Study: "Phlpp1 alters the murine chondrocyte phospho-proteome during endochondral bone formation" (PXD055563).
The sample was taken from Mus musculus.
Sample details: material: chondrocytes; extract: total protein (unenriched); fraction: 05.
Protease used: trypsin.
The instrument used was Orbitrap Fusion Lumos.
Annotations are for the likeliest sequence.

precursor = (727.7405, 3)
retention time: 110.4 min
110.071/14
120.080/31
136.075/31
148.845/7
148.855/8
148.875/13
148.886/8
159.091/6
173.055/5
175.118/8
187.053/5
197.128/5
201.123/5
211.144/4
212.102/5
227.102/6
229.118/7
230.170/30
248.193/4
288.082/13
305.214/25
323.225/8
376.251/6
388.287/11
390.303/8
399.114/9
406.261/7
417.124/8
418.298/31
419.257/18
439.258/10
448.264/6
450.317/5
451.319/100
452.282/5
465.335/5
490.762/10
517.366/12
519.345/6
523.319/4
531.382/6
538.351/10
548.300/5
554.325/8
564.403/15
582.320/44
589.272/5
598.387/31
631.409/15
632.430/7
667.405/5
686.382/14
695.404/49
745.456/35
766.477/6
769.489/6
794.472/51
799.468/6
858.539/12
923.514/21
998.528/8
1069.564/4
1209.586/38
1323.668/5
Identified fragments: 451.32 is y1, 794.47 is b4, 695.40 is b3, 582.32 is b2, 745.46 is y3, 598.39 is y2, 136.08 is imm(Y), 120.08 is imm(F), 305.21 is intact tag, 923.51 is b5, 419.26 is b1, 288.08 is DGD internal, 858.54 is y4, 554.33 is a2, 417.12 is EDGD internal, 229.12 is VE internal, 766.48 is a4, 201.12 is VE-CO internal, 667.41 is a3, 1323.67 is b9, 173.06 is DG internal
Peptide call: (+304.21)-NYIVEDGDIIFFK(+304.21)
Confidence: high, 99%
Modifications: a TMTpro tag on the N-terminus and a TMTpro tag on K13; Bonds covered: 9 of 12; From protein: Obg-like ATPase 1 (Ola1, Q9CZ30); Protein positions: 374-386; Taxon: Mus musculus; Measured neutral mass: 2180.200 Da